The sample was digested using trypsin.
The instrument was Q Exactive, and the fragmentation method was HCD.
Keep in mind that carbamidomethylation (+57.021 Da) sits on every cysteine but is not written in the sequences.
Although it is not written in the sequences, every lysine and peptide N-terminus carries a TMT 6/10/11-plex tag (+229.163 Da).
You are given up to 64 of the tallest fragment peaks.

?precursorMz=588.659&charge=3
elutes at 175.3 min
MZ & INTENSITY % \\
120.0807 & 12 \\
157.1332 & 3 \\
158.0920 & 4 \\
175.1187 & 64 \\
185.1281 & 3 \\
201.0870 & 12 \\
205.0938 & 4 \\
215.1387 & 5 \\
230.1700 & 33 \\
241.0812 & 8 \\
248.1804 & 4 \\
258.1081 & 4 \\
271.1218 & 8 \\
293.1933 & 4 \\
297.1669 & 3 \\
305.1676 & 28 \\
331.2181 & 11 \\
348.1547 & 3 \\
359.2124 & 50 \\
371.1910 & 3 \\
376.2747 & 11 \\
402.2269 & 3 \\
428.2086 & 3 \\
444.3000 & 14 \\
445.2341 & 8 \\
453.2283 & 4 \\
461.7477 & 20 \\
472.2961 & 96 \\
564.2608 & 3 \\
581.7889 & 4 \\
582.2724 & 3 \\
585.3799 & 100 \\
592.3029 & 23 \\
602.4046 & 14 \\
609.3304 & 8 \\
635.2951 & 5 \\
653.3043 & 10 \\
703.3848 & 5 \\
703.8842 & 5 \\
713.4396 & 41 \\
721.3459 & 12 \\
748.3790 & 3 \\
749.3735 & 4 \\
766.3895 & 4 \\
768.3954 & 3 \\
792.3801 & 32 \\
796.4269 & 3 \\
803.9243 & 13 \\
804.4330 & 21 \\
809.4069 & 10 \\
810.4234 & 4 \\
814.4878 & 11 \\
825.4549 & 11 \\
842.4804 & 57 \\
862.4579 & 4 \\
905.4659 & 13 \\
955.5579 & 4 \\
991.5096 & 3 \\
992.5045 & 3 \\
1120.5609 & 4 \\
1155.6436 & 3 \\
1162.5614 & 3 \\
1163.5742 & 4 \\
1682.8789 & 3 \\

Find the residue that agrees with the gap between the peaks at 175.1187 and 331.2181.
The separation is 156.0994, consistent with arginine (R) at residue mass 156.1011.

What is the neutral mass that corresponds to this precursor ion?
The m/z less the proton mass (1.00728), all multiplied by 3, is 1762.955 Da.

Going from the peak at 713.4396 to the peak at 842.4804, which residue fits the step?
The peaks are 129.0408 apart, matching glutamate (E) with residue mass 129.0426.

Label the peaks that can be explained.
[(175.1187, "y1 +R"), (331.2181, "y2 +R"), (609.3304, "y4 +FM"), (305.1676, "y4^2+"), (809.4069, "y6 +AE"), (461.7477, "y7^2+ +L"), (703.3848, "y11^2+"), (359.2124, "b1 +E"), (472.2961, "b2 +L"), (585.3799, "b3 +L"), (713.4396, "b4 +Q"), (842.4804, "b5 +E"), (955.5579, "b6 +L"), (1155.6436, "b8 +AE"), (158.0920, "y1-NH3"), (445.2341, "y3-NH3"), (592.3029, "y4-NH3"), (721.3459, "y5-NH3"), (792.3801, "y6-NH3"), (905.4659, "y7-NH3"), (1162.5614, "y9-NH3"), (581.7889, "y9-NH3^2+"), (825.4549, "b5-NH3"), (444.3000, "a2"), (814.4878, "a5"), (157.1332, "internal-LA-CO"), (185.1281, "internal-LA"), (201.0870, "internal-AE"), (258.1081, "internal-QE"), (348.1547, "internal-AEF"), (371.1910, "internal-LQE"), (564.2608, "internal-EFMR"), (120.0807, "immonium F"), (230.1700, "cleaved tag"), (703.8842, "y11^2+ M+1"), (1163.5742, "y9-NH3 M+1")]

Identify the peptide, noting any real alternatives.
#1 ELLQELAEFMRR	high

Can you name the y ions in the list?
y1, y2, y4, y6, y7 and y11.

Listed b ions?
b1, b2, b3, b4, b5, b6 and b8.

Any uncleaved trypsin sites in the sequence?
Yes, 1: after R11.